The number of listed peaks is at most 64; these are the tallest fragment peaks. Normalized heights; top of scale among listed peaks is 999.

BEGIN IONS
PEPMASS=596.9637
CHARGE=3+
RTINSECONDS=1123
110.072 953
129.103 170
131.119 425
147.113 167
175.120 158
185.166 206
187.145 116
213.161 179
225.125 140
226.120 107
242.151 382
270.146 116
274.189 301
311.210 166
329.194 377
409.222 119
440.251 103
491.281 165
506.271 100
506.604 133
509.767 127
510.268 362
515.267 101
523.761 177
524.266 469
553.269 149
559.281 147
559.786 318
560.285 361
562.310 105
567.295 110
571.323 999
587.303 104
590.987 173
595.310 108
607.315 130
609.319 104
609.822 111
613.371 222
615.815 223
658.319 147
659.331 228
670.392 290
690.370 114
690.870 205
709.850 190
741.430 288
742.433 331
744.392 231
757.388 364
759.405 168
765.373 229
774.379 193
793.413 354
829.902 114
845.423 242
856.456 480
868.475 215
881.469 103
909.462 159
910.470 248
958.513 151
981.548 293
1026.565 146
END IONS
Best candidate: LQETSGGSALTHSLMEK
Chance of being right: 90%
Mods: none | Error: -1.7 ppm | Explained intensity: 26% | Cleavages seen: 9 of 16 | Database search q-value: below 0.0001 | From protein: Substrate binding domain of ABC-type glycine betaine transport system (DEACI_1283, A0A8S0X480) | Location: 78-94 | Stretches of unproven order: L1-Q2, G7-A9, T11-H12, S13-E16
Peak identities:
* 147.113 = y1 +K
* 607.315 = y5
* 845.423 = y7 +TH
* 958.513 = y8 +L
* 587.303 = y11^2 +GSA
* 615.815 = y12^2 +G
* 659.331 = y13^2 +S
* 709.850 = y14^2 +T
* 774.379 = y15^2 +E
* 242.151 = b2 +LQ
* 559.281 = b5 +ETS
* 129.103 = y1-H2O
* 506.271 = y9-H2O^2
* 765.373 = y15-H2O^2
* 829.902 = y16-NH3^2
* 225.125 = b2-NH3
* 110.072 = Imm-H
Probable co-eluting peptide: GTLHWVSAGHAVPAEVR [z=3] - y1 175.120, y2 274.189, b4 409.222, y5 571.323, y6 670.392, y7 741.430, b9 909.462

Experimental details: Sample: Acididesulfobacillus acetoxydans. The protease here was trypsin. Fragmentation by HCD; spectra measured on Orbitrap Exploris 480.